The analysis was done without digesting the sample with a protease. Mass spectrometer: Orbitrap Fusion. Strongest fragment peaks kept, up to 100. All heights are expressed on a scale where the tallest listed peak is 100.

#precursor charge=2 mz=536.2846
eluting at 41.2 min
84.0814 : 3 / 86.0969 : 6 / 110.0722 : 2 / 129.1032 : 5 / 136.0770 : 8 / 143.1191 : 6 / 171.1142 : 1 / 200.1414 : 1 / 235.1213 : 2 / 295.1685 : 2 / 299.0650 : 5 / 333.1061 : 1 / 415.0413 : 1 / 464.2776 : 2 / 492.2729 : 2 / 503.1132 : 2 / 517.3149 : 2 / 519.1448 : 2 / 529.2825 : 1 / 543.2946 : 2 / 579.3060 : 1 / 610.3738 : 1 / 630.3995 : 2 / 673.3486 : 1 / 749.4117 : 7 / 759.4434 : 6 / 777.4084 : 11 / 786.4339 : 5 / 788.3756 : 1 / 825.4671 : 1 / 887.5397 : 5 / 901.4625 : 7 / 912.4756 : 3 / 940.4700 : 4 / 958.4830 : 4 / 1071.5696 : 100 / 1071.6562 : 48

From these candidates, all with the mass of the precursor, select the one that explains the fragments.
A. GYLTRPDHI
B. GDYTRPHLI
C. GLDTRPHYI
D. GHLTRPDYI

C, sequence GLDTRPHYI.

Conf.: 98%
Annotation: parent 1071.5696, b7 777.4084, imm(Y) 136.0770, y7 901.4625, a7 749.4117, imm(L/I) 86.0969, a2 143.1191, y6 786.4339, b8 940.4700, a8 912.4756, b5 543.2946, int(TRPH) 492.2729, y2 295.1685, imm(H) 110.0722, b2 171.1142, y4 529.2825